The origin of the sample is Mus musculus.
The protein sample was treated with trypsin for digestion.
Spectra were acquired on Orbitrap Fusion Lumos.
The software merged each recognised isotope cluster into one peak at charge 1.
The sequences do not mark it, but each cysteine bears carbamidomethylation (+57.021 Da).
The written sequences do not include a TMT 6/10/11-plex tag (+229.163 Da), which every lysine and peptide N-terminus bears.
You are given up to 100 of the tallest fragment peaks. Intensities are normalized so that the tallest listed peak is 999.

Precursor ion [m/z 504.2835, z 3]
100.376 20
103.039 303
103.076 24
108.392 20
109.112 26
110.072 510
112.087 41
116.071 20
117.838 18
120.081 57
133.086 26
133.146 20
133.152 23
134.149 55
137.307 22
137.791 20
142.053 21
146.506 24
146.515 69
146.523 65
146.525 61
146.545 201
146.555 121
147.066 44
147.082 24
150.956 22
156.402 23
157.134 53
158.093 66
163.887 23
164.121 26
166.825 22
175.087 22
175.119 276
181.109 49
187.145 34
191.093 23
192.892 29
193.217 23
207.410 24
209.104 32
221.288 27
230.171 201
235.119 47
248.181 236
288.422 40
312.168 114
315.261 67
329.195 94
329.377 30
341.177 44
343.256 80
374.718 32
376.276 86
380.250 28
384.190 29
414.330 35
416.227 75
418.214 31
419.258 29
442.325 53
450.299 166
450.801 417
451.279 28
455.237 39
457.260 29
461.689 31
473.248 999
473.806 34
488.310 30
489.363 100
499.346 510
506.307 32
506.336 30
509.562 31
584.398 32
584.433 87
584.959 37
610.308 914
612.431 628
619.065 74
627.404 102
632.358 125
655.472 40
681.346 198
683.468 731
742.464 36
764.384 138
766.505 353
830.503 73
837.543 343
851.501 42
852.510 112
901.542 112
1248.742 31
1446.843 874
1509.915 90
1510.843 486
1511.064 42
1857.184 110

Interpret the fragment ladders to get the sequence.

The precursor m/z of 504.2835 at charge 3+ translates to a neutral mass of 1509.829 Da.

y fragments, read from the C-terminus, starting with one water and one proton (19.018):
y1 175.119: +156.101 = R
y3 329.195: +154.076 = a gap that could be G + P
y4 416.227: +87.032 = S
y5 473.248: +57.021 = G
y6 610.308: +137.060 = H
y7 681.346: +71.038 = A
Subtracting the last y ion from MH+: 829.49 = an unread stretch

Here is the b series, read from the N-terminus and starting from a proton (1.007):
b1 343.256: +342.249 = L/I with the terminal +229.16
b2 442.325: +99.069 = V
b3 499.346: +57.021 = G
b4 612.431: +113.085 = L/I
b5 683.468: +71.037 = A
b6 830.503: +147.035 = M(+15.99)
b7 901.542: +71.039 = A

That gives LVGLAM[+15.9949]AHGS<gap 154.076>R; these steps do not settle the rest. Any L could be I.

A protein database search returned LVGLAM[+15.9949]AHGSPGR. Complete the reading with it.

154.076: PG, 154.074 by calculation
Total: 1509.829 Da calculated, 1509.829 Da from the precursor.

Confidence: 99%
Identified fragments: 110.072 is immonium H; 112.087 is immonium R-NH3; 158.093 is y1-NH3; 175.119 is y1; 181.109 is int AH-CO; 209.104 is int AH; 230.171 is tag ion; 312.168 is y3-NH3; 315.261 is a1; 329.195 is y3; 341.177 is y7++; 343.256 is b1; 414.330 is a2; 416.227 is y4; 442.325 is b2; 455.237 is y5-H2O; 473.248 is y5; 499.346 is b3; 584.433 is a4; 610.308 is y6; 612.431 is b4; 655.472 is a5; 681.346 is y7; 683.468 is b5; 764.384 is y8-CH4SO; 766.505 is b6-CH4SO; 830.503 is b6; 837.543 is b7-CH4SO; 901.542 is b7; 1510.843 is prec